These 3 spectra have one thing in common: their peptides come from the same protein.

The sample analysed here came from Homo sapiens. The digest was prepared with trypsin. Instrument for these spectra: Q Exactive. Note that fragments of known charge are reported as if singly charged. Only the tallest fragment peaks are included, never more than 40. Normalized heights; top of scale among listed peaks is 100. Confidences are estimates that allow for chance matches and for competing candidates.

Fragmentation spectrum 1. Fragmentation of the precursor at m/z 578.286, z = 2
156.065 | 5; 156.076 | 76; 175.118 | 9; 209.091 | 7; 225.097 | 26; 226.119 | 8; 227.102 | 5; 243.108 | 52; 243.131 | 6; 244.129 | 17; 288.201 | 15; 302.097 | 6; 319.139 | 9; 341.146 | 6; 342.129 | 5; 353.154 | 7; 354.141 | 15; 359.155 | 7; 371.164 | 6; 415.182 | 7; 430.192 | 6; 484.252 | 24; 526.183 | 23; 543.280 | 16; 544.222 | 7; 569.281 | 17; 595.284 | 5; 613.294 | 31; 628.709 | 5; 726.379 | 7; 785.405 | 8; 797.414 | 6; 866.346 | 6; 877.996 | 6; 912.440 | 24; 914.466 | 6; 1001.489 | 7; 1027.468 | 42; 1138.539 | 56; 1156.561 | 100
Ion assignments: 156.076 -> y1; 243.108 -> y2; 371.164 -> y3; 484.252 -> y4; 613.294 -> y5; 726.379 -> y6; 797.414 -> y7; 912.440 -> y8; 1027.468 -> y9; 244.129 -> b2; 359.155 -> b3; 430.192 -> b4; 543.280 -> b5; 785.405 -> b7; 225.097 -> y2-18; 353.154 -> y3-18; 354.141 -> y3-17; 595.284 -> y5-18; 226.119 -> b2-18; 227.102 -> b2-17; 341.146 -> b3-18; 342.129 -> b3-17; 569.281 -> parent-18(2+); 302.097 -> internal DDA; 415.182 -> internal DDAL
Possible peptides:
* KDDALELQSH (confidence 99%)

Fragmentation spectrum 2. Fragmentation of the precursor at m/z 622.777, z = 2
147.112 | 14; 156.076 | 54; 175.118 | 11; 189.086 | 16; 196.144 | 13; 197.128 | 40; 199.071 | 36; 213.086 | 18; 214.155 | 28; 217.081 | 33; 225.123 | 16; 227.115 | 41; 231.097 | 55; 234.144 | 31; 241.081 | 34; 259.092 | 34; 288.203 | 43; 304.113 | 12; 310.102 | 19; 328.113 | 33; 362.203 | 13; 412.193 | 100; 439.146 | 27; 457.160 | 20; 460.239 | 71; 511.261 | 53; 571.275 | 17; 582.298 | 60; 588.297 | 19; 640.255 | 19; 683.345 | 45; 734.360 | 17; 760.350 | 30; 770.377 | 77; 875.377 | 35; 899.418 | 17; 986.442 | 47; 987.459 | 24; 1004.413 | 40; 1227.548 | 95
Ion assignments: 156.076 -> y1; 227.115 -> y2; 412.193 -> y4; 511.261 -> y5; 582.298 -> y6; 683.345 -> y7; 770.377 -> y8; 899.418 -> y9; 259.092 -> b2; 241.081 -> b2-18; 328.113 -> b3-18; 457.160 -> b4-18; 231.097 -> a2; 189.086 -> internal ST; 199.071 -> internal ES-18; 217.081 -> internal ES; 304.113 -> internal SES
Possible peptides:
* EESESTAVGQAH (confidence 90%)

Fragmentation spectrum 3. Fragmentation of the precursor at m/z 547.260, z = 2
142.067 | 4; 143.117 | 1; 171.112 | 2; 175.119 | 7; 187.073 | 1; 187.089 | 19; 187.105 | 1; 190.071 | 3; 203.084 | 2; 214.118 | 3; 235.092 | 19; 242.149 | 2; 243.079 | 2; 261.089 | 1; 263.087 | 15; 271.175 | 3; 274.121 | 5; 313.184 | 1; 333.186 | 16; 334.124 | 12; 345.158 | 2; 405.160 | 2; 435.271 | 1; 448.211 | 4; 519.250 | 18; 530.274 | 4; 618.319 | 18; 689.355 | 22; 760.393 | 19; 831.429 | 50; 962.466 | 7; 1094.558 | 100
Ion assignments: 175.119 -> y1; 333.186 -> y3; 448.211 -> y4; 519.250 -> y5; 618.319 -> y6; 689.355 -> y7; 760.393 -> y8; 831.429 -> y9; 962.466 -> y10; 263.087 -> b2; 334.124 -> b3; 405.160 -> b4; 235.092 -> a2; 143.117 -> internal AV-28; 171.112 -> internal AV; 203.084 -> internal MA; 214.118 -> internal AAA; 242.149 -> internal AAV; 274.121 -> internal MAA; 313.184 -> internal AAAV; 345.158 -> internal MAAA
Possible peptides:
* MMAAAVADGTR (confidence 99%)

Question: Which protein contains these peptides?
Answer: A-kinase anchor protein 12 (AKAP12, Q02952).